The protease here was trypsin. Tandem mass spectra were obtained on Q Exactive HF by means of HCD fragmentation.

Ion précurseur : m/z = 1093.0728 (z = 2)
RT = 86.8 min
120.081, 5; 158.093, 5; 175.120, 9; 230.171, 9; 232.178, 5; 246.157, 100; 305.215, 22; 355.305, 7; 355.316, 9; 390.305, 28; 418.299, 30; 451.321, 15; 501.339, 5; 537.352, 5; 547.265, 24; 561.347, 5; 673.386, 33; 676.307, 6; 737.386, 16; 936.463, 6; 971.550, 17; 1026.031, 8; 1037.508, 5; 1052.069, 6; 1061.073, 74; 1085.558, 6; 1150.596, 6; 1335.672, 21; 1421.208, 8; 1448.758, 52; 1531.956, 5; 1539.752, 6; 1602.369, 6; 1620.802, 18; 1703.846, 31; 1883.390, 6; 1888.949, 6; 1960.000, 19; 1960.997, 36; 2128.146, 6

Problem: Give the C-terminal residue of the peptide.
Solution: It is arginine (R).

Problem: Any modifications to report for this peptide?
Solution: Yes, specifically a TMTpro tag on the N-terminus and oxidation on M2.

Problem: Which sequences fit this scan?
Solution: (+304.21)-LM(+15.99)GDLGQLTFLEWDAR
Estimated confidence: 99%

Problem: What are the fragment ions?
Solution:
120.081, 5 [F immonium]; 158.093, 5 [y1-NH3]; 175.120, 9 [y1]; 230.171, 9 [?]; 232.178, 5 [?]; 246.157, 100 [y2]; 305.215, 22 [whole tag]; 355.305, 7 [?]; 355.316, 9 [?]; 390.305, 28 [a1]; 418.299, 30 [b1]; 451.321, 15 [?]; 501.339, 5 [b2-CH4SO]; 537.352, 5 [?]; 547.265, 24 [y4]; 561.347, 5 [?]; 673.386, 33 [b4-CH4SO]; 676.307, 6 [y5]; 737.386, 16 [b4]; 936.463, 6 [y7]; 971.550, 17 [b7-CH4SO]; 1026.031, 8 [?]; 1037.508, 5 [y8]; 1052.069, 6 [?]; 1061.073, 74 [prec-CH4SO(2+)]; 1085.558, 6 [?]; 1150.596, 6 [y9]; 1335.672, 21 [y11]; 1421.208, 8 [?]; 1448.758, 52 [y12]; 1531.956, 5 [?]; 1539.752, 6 [?]; 1602.369, 6 [?]; 1620.802, 18 [y14]; 1703.846, 31 [y15-CH4SO]; 1883.390, 6 [?]; 1888.949, 6 [?]; 1960.000, 19 [?]; 1960.997, 36 [?]; 2128.146, 6 [?]

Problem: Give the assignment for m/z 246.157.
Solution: m/z 246.157 represents y2, namely the last 2 residues (AR), charge 1+.